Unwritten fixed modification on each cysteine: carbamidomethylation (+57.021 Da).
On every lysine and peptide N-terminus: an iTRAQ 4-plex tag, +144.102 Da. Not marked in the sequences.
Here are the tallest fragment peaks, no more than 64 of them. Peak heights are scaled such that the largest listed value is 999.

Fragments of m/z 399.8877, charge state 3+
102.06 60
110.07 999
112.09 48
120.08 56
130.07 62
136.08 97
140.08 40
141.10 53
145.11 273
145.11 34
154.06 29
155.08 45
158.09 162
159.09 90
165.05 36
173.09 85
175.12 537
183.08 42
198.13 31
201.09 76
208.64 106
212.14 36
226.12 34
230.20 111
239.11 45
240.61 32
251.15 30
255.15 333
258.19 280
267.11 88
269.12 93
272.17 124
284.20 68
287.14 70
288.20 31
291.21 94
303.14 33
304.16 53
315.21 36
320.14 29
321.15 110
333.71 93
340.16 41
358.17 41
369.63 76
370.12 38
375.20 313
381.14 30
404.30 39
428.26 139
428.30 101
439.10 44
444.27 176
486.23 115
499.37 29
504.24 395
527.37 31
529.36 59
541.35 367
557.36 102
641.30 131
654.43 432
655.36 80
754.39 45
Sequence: LWLHEAER
Estimated confidence: 0.99
Close rivals: n/a
Chemical formula: C52[13C]3H84N15[15N]O14
Error: -0.9 ppm
Bond coverage: 7 of 7
From protein: Dynein axonemal heavy chain 17 (Dnah17, Q69Z23)
Residues: 2667-2674
Species: Mus musculus
Annotation:
  102.06 imm E
  110.07 imm H
  112.09 imm R-NH3
  145.11 intact tag
  158.09 y1-NH3
  159.09 imm W
  173.09 internal EA-CO
  175.12 y1
  183.08 internal EA-H2O
  201.09 internal EA
  230.20 a1
  239.11 internal HE-CO
  251.15 internal LH
  258.19 b1
  267.11 internal HE
  287.14 y2-NH3
  304.16 y2
  321.15 y5++
  358.17 y3-NH3
  375.20 y3
  444.27 b2
  486.23 y4-H2O
  504.24 y4
  529.36 a3
  557.36 b3
  641.30 y5
  754.39 y6

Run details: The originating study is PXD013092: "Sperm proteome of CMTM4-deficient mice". Organism of origin: Mus musculus. Recorded for this sample: material: sperm; itraq mix: Cmtm4 knockout and wild type. Proteolysis: trypsin. Mass spectrometer: Q Exactive.